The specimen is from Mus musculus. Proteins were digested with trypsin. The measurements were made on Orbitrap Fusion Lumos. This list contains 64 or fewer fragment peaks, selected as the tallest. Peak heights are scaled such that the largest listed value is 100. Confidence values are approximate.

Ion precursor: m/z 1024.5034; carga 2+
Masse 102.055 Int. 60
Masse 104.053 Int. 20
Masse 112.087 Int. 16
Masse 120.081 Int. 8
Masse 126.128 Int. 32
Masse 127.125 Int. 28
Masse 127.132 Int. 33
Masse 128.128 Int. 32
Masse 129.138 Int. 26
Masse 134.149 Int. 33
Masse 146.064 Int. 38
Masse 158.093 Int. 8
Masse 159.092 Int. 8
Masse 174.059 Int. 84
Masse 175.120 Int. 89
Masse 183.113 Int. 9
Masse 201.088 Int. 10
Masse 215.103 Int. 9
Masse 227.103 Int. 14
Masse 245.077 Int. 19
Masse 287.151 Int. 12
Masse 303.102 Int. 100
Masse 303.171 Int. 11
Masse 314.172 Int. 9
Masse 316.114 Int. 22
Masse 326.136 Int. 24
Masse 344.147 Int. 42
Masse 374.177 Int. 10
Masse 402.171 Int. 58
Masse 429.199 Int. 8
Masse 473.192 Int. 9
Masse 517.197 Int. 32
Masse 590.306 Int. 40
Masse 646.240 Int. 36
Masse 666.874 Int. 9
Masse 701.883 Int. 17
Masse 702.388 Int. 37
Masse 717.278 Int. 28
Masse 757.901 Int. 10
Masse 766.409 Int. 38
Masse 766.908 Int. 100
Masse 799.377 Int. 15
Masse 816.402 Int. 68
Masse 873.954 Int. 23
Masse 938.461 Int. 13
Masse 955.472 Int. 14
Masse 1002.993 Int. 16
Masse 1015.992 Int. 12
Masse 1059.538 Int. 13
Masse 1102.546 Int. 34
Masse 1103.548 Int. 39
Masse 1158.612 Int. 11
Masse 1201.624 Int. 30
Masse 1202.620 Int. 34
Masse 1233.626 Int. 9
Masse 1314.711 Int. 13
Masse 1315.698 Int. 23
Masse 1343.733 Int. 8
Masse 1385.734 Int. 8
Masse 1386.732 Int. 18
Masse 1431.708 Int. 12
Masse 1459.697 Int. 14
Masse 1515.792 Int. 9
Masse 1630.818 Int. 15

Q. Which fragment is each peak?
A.
175.120: y1
590.306: y4
816.402: y6
701.883: y11 2+
766.409: y12 2+
174.059: b1
303.102: b2
402.171: b3
517.197: b4
646.240: b5
717.278: b6
158.093: y1-NH3
799.377: y6-NH3
955.472: y7-NH3
1102.546: y8-NH3
1201.624: y9-NH3
1314.711: y10-NH3
1385.734: y11-NH3
146.064: a1
374.177: a3
1015.992: parent-NH3 2+
201.088: internal EA
215.103: internal VD
227.103: internal PE
245.077: internal DE
314.172: internal EAL
316.114: internal DEA
326.136: internal EVD-H2O
344.147: internal EVD
429.199: internal DEAL
473.192: internal EVDE
102.055: imm. E
104.053: imm. M
112.087: imm. R-NH3
120.081: imm. F
159.092: imm. W
1103.548: y8-NH3 isotope
1202.620: y9-NH3 isotope

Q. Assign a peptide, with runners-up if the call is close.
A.
  (+26)-M(ox)EVDEALVFRPEWTQR 0.90

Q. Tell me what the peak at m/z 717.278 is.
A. m/z 717.278 is labelled b6, which refers to the first 6 residues (MEVDEA), charge 1+.